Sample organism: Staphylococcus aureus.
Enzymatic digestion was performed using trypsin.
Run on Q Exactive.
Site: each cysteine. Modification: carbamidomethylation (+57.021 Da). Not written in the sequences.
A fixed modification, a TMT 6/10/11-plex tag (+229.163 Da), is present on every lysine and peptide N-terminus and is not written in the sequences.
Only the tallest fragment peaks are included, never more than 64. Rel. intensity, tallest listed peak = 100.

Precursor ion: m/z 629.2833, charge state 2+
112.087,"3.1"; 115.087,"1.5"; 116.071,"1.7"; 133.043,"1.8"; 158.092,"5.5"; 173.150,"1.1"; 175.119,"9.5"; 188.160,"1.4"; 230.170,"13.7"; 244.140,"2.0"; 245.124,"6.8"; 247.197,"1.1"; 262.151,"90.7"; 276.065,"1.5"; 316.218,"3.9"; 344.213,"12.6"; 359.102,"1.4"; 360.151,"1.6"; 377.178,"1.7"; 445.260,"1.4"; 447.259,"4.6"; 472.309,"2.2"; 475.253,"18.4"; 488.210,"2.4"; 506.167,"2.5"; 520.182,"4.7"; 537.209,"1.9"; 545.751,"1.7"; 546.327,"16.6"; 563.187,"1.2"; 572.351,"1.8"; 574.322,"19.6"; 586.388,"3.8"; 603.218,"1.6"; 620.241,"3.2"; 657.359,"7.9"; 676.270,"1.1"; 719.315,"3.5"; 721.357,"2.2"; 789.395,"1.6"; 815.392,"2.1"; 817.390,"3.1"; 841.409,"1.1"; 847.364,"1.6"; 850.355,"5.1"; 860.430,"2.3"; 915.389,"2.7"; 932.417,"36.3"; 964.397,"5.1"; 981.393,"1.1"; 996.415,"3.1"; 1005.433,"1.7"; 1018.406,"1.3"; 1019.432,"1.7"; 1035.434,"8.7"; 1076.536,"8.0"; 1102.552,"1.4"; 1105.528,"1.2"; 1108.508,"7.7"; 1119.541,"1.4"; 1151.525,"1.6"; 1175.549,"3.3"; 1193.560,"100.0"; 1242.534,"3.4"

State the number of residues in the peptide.
Number of residues: 8.

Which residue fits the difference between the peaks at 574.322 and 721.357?
A residue mass of 147.035, that of methionine (M) with oxidation, matches the observed gap of 147.035.

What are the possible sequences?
{"NMVM[Oxidation]CDSR": "very high"}

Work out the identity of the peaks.
y1	175.119
y2	262.151
y3	377.178
y4	537.209
b1	344.213
b2	475.253
b3	574.322
b4	721.357
b6	996.415
y1-NH3	158.092
y2-H2O	244.140
y2-NH3	245.124
y3-NH3	360.151
y4-NH3	520.182
y5-CH4SO	620.241
y6-CH4SO	719.315
y7-CH4SO	850.355
b4-CH4SO	657.359
b5-CH4SO	817.390
b6-CH4SO	932.417
a1	316.218
a2	447.259
a3	546.327
internal-CD	276.065
imm(R-NH3)	112.087
imm(C(cam))	133.043
intact tag	230.170

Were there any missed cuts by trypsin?
No, none.

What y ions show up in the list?
y1, y2, y3 and y4.

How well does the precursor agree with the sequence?
The theoretical value, m/z 629.2830, yields a relative error of +0.5 ppm.